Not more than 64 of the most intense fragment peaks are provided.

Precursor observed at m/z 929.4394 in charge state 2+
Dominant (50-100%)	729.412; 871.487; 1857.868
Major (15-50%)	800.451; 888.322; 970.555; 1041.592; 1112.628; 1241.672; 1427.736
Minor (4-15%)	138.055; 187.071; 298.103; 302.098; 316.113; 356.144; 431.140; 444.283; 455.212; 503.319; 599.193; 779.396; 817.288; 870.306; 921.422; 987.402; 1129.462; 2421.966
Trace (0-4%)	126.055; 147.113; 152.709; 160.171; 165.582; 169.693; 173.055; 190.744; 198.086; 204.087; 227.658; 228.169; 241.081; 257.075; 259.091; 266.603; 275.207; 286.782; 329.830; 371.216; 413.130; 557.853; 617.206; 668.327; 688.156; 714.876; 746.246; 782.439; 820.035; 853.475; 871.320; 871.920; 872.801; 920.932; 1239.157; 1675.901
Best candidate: DGEEGEEAAVAAPEEVKK
Probability: 99%
Not ruled out: none found
Modifications: none; Formula: C77H124N20O33; Calculated monoisotopic mass: 1856.8640 Da; Intensity explained: 88%; Species: Arabidopsis thaliana; Stretches of unproven order: G5-E6, P13-E14, E15-V16
Identified fragments: 147.11 (y1), 173.06 (b2), 187.07 (int(GE)), 228.17 (int(VK)), 241.08 (int(EE-H2O)), 259.09 (int(EE)), 275.21 (y2), 298.10 (int(GEE-H2O)), 302.10 (b3), 316.11 (int(GEE)), 356.14 (int(PEE)), 413.13 (b4-H2O), 431.14 (b4), 455.21 (int(PEEV)), 503.32 (y4), 599.19 (b6-H2O), 617.21 (b6), 729.41 (y6), 746.25 (b7), 782.44 (y7-H2O), 800.45 (y7), 817.29 (b8), 853.48 (y8-H2O), 870.31 (b9-H2O), 871.49 (y8), 871.92 (y17^2+), 888.32 (b9), 920.93 (precursor-NH3^2+), 970.56 (y9), 1041.59 (y10), 1112.63 (y11), 1129.46 (b12), 1241.67 (y12), 1427.74 (y14), 1857.87 (precursor)

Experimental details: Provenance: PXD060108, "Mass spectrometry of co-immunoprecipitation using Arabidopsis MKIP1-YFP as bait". This one is from Arabidopsis thaliana. Protease used: trypsin. Measured on Q Exactive. Fragments with a clear isotope pattern were recalculated as singly charged ions.